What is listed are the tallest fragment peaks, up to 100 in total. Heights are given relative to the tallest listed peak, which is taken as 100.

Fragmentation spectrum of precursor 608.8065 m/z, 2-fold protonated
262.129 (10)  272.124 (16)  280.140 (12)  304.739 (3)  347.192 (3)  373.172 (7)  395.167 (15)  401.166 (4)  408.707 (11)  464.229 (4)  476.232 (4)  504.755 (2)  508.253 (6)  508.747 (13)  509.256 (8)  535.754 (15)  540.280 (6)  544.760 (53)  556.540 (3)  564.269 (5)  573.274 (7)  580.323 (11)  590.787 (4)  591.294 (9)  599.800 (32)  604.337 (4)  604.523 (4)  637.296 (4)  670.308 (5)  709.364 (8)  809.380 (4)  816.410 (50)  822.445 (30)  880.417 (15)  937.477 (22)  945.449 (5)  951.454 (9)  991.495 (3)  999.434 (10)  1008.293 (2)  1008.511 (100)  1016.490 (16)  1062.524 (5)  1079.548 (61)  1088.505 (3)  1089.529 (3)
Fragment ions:
y8 1008.51
y9 1079.55
precursor-H2O(2+) 599.80
y6 822.45
y7 937.48
b9(2+) 535.75
b4 395.17
b3 280.14
y4 580.32
b3-H2O 262.13
y5 709.36
b5 508.25
y9(2+) 540.28
y9-NH3 1062.52
b6 637.30
y8-NH3 991.50
y8(2+) 504.76
Candidates, best first:
- HAADLENYRK, 99%
Mods: none
Molecular formula: C52H81N17O17
Intensity explained: 55%
Organism: Myxococcus xanthus

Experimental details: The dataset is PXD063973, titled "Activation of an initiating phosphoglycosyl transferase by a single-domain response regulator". Biological source: Myxococcus xanthus DK 1622. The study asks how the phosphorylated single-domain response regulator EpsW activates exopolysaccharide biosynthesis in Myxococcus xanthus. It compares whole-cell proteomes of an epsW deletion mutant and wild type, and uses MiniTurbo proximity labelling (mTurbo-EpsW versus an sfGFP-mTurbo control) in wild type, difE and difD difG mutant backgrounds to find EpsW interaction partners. Experimental condition: strain: DK1622 background; material: cells. Proteins were cut into peptides with trypsin. Mass spectrometer Orbitrap Exploris 480, fragmentation HCD.